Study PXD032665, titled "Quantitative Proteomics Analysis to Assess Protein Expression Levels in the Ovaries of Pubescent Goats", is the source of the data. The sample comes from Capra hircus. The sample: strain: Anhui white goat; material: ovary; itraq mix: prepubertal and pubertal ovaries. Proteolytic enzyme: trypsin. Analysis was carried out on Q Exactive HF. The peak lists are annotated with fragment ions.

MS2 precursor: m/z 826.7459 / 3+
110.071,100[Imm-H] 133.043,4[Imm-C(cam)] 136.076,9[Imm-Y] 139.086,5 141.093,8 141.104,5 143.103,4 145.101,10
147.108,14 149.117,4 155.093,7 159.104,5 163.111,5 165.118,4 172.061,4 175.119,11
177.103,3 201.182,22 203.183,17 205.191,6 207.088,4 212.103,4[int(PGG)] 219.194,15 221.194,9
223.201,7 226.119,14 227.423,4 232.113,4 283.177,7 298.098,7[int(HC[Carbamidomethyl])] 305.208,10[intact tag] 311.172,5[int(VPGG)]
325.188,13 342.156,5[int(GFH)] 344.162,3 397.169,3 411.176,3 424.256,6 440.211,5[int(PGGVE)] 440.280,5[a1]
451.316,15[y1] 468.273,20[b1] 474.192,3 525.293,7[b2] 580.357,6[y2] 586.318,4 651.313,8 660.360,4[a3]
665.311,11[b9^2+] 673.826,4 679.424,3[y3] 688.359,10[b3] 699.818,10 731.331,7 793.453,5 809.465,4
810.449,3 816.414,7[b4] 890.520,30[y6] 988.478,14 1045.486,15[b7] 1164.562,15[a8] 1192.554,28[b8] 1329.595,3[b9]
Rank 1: [iTRAQ8plex]-YGYQGDGFHC[Carbamidomethyl]VPGGVEK[iTRAQ8plex]
Est. probability: 0.99
Modifications: an iTRAQ 8-plex tag on the N-terminus, carbamidomethylation on C10 and an iTRAQ 8-plex tag on K17 | Formula: C97[13C]14H164N28[15N]2O32S | Theoretical neutral mass: 2477.2259 Da | Precursor error: -4.0 ppm | Explained intensity: 53% | Taxon: Capra hircus | Neutral mass: 2477.216 Da